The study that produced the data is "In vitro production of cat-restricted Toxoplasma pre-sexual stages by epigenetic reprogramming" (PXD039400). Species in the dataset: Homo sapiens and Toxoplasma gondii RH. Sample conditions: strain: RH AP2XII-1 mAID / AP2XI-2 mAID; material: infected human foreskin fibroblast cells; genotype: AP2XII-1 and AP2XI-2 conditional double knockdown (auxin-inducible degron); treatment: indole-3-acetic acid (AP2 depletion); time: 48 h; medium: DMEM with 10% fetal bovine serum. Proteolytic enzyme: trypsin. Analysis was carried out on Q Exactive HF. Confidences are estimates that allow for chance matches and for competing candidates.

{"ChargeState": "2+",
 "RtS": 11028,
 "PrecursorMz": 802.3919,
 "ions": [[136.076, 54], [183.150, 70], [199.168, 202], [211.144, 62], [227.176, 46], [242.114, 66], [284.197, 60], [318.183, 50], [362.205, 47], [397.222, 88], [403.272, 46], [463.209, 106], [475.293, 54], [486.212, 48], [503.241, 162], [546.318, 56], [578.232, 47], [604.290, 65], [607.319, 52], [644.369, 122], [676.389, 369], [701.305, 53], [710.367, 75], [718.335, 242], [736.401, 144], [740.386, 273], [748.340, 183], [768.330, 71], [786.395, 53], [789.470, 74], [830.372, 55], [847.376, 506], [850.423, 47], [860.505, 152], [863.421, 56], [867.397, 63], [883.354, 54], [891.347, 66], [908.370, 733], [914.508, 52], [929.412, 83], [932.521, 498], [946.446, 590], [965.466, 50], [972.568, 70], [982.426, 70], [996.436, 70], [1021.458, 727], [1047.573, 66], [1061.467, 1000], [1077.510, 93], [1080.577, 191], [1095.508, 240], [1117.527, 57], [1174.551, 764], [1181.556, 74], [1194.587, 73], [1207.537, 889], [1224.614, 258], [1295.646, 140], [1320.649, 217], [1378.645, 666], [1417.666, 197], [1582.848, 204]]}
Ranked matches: {"SVPLWLC[Carbamidomethyl]AVDC[Carbamidomethyl]QR": "99%"}
Mods: carbamidomethylation on C7 and carbamidomethylation on C11; Formula: C69H110N20O20S2; Bonds covered: 7 of 12; From protein: Putative U5 snRNP-associated subunit (BN1205_044160, V5BCT2); Protein positions: 811-823; Taxon: Toxoplasma gondii; Precursor neutral mass: 1602.769 Da; Order taken from the database: S1-V2, P3-L4, A8-V9, C11-R13
Fragment ions: 397.22 [internal-PLW]; 463.21 [y3]; 578.23 [y4]; 748.34 [y6]; 891.35 [y7-NH3]; 908.37 [y7]; 1021.46 [y8]; 1207.54 [y9]; 1417.67 [y11]